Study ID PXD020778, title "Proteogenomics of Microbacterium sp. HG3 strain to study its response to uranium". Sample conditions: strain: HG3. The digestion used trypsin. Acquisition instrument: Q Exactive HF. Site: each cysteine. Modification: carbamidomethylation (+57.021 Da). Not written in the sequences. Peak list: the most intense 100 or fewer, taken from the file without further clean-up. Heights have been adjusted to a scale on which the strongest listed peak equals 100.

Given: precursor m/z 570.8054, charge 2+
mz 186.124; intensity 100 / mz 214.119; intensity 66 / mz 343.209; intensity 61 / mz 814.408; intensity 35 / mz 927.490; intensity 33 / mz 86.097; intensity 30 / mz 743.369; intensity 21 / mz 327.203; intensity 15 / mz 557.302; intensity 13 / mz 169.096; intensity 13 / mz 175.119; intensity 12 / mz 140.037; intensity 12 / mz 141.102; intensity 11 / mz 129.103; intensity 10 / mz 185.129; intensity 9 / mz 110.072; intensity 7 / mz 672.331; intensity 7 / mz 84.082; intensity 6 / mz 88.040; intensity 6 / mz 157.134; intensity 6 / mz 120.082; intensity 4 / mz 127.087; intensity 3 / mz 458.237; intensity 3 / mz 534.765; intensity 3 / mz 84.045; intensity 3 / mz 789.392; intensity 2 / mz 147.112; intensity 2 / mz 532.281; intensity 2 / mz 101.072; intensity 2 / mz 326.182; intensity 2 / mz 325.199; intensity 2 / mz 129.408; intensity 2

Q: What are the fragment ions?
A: 175.119 -> y1, 343.209 -> y3, 458.237 -> y4, 557.302 -> y5, 672.331 -> y6, 743.369 -> y7, 814.408 -> y8, 927.490 -> y9, 214.119 -> b2, 327.203 -> b3, 325.199 -> y3-H2O, 326.182 -> y3-NH3, 186.124 -> a2, 141.102 -> PA-CO internal, 157.134 -> IA-CO internal, 169.096 -> PA internal, 185.129 -> IA internal, 86.097 -> Imm-L/I, 88.040 -> Imm-D

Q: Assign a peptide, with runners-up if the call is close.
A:
- NVIAADVDPAR 0.99

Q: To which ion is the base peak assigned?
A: The signal at m/z 186.124 corresponds to a2, namely the first 2 residues (NV), charge 1+, minus CO.

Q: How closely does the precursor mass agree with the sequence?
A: From the calculated m/z, 570.8040, an error of +2.4 ppm follows.